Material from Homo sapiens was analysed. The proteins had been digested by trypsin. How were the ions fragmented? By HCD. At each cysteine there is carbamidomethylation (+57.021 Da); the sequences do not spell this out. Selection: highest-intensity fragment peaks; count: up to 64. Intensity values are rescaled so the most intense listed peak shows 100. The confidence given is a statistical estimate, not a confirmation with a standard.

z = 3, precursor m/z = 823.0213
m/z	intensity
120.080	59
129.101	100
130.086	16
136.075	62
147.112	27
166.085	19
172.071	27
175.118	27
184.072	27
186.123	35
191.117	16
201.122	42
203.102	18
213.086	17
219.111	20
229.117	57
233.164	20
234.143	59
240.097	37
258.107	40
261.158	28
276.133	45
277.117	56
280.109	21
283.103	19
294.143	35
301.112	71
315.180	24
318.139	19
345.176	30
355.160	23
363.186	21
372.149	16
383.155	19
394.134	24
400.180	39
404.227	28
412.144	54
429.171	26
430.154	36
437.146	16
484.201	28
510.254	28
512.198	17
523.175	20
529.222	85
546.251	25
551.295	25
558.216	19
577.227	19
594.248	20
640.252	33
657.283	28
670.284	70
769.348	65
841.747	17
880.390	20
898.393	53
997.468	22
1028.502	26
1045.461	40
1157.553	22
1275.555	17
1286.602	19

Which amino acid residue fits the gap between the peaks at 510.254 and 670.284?
The gap amounts to 160.030; the matching residue is cysteine (C) with carbamidomethylation at residue mass 160.031.

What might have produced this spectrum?
GKFAFTTEDYDM(ox)FEVCFESK
Confidence: almost certain
Other candidates: none

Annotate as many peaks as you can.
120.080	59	immonium F
129.101	100	y(1)-H2O
130.086	16	y(1)-NH3
136.075	62	immonium Y
147.112	27	y(1)
166.085	19	unassigned
172.071	27	unassigned
175.118	27	unassigned
184.072	27	unassigned
186.123	35	b(2)
191.117	16	unassigned
201.122	42	unassigned
203.102	18	unassigned
213.086	17	unassigned
219.111	20	unassigned
229.117	57	unassigned
233.164	20	unassigned
234.143	59	y(2)
240.097	37	unassigned
258.107	40	unassigned
261.158	28	unassigned
276.133	45	unassigned
277.117	56	unassigned
280.109	21	unassigned
283.103	19	unassigned
294.143	35	unassigned
301.112	71	unassigned
315.180	24	b(3)-H2O
318.139	19	unassigned
345.176	30	y(3)-H2O
355.160	23	unassigned
363.186	21	y(3)
372.149	16	unassigned
383.155	19	unassigned
394.134	24	unassigned
400.180	39	unassigned
404.227	28	b(4)
412.144	54	unassigned
429.171	26	unassigned
430.154	36	unassigned
437.146	16	CFE internal
484.201	28	unassigned
510.254	28	y(4)
512.198	17	unassigned
523.175	20	unassigned
529.222	85	unassigned
546.251	25	unassigned
551.295	25	b(5)
558.216	19	unassigned
577.227	19	unassigned
594.248	20	unassigned
640.252	33	unassigned
657.283	28	unassigned
670.284	70	y(5)
769.348	65	y(6)
841.747	17	unassigned
880.390	20	y(7)-H2O
898.393	53	y(7)
997.468	22	unassigned
1028.502	26	unassigned
1045.461	40	y(8)
1157.553	22	unassigned
1275.555	17	b(11)
1286.602	19	unassigned

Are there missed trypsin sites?
1 skipped, after K2.

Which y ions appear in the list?
y1, y2, y3, y4, y5, y6, y7 and y8.

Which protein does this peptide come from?
Transmembrane emp24 domain-containing protein 10 (TMED10, P49755), residues 93 to 112.

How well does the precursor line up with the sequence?
m/z (calc) = 823.0205; error = +1.0 ppm.